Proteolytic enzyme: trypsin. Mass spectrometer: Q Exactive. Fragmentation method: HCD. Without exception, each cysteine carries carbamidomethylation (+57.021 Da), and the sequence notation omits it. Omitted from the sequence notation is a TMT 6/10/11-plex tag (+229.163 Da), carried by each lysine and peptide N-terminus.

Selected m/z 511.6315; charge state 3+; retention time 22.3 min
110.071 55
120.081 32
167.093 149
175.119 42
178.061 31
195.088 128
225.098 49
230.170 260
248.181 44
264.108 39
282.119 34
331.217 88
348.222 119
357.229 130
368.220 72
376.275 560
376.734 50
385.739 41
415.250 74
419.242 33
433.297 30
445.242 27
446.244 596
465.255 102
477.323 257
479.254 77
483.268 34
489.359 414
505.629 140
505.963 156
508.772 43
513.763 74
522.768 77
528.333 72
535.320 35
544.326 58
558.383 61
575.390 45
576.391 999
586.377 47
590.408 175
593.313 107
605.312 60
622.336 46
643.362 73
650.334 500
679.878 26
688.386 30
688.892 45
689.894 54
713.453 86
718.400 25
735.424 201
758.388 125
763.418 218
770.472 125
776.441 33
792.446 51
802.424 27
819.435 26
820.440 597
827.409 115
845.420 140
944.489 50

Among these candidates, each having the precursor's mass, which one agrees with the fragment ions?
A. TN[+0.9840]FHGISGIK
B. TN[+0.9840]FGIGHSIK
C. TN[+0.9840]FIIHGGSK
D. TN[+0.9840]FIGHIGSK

B, which is TN[+0.9840]FGIGHSIK. Matched fragment ions of the b and y series: 7 for A, 16 for B, 5 for C and 8 for D.

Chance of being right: 0.99
Assigned peaks:
H immonium: 110.07
F immonium: 120.08
internal GH-CO: 167.09
internal GH: 195.09
internal HS: 225.10
intact tag: 230.17
internal GHS-H2O: 264.11
internal GHS: 282.12
b(1): 331.22
y(4)-H2O^2: 348.22
y(4)^2: 357.23
y(1): 376.28
y(5)-H2O^2: 376.73
y(5)^2: 385.74
b(2): 446.24
b(7)^2: 479.25
y(2): 489.36
prec-H2O^3: 505.63
prec-H2O^3 iso1: 505.96
b(8)-H2O^2: 513.76
b(8)^2: 522.77
y(8)-H2O^2: 535.32
y(8)^2: 544.33
y(3)-H2O: 558.38
y(3): 576.39
b(3): 593.31
a(4): 622.34
b(4): 650.33
y(4): 713.45
a(5): 735.42
b(5): 763.42
y(5): 770.47
a(6): 792.45
b(6)-H2O: 802.42
b(6): 820.44